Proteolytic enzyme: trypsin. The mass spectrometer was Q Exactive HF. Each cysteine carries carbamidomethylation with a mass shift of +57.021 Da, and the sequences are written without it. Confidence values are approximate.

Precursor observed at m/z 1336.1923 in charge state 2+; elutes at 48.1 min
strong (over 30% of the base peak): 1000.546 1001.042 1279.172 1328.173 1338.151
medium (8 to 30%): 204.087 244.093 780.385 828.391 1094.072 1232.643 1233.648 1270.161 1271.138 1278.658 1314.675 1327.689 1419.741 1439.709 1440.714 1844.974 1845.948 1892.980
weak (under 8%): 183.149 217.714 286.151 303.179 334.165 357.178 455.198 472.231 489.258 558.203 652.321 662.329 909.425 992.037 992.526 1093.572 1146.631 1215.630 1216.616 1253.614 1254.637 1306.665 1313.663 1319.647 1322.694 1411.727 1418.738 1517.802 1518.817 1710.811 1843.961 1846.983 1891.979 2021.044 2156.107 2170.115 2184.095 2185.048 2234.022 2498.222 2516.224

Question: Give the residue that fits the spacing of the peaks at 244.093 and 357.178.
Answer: The interval measures 113.085 and matches leucine or isoleucine (L/I), residue mass 113.084.

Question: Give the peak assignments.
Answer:
y2: 303.18
y3: 489.26
y4: 652.32
y5: 780.39
y6: 909.43
y9: 1232.64
y11: 1418.74
y12: 1517.80
y15: 1843.96
y16^2+: 1000.55
y18^2+: 1093.57
y21^2+: 1278.66
b2: 244.09
b3: 357.18
b7: 828.39
b11: 1253.61
b13: 1439.71
b17: 1891.98
y2-NH3: 286.15
y3-NH3: 472.23
y9-NH3: 1215.63
y10-NH3: 1314.68
y16-NH3^2+: 992.04
y21-NH3^2+: 1270.16
a13: 1411.73
parent-NH3^2+: 1327.69
y9 isotope: 1233.65
y11 isotope: 1419.74
y12 isotope: 1518.82

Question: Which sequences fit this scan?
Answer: DQIEADRPQTVSVPLLEQYWQR
Conf.: very high, 99%
Competing matches: nothing close